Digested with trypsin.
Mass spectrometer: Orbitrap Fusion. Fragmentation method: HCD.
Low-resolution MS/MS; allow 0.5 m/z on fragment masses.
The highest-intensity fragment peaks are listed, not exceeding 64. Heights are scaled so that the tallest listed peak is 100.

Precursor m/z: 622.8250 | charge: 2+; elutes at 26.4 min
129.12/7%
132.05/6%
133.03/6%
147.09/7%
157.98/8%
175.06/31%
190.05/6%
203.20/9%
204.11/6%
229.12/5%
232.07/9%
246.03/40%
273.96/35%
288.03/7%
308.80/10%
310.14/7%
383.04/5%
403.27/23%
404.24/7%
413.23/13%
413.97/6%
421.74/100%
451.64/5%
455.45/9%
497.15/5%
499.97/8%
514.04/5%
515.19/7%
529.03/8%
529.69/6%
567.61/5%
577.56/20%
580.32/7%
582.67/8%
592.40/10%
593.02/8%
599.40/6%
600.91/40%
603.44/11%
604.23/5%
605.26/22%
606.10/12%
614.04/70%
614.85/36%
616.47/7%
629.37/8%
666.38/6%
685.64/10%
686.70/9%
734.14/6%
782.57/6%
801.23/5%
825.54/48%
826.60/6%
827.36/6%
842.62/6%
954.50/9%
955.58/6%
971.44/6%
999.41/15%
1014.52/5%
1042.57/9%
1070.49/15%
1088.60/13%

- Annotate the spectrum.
  y(1): 175.06
y(5): 616.47
y(5)++: 308.80
y(7)++: 421.74
b(2): 273.96
b(3): 403.27
b(8): 999.41
b(9): 1070.49
y(1)-NH3: 157.98
y(2)-NH3: 229.12
y(8)-NH3: 954.50
a(2) or y(2): 246.03
p-H2O++: 614.04
b(3) M+1: 404.24
y(8)-NH3 M+1: 955.58

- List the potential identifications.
  C[Carbamidomethyl]LEPERITAR [near certain, 98%]

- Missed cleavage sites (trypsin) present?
  The sequence shows 1: after R6.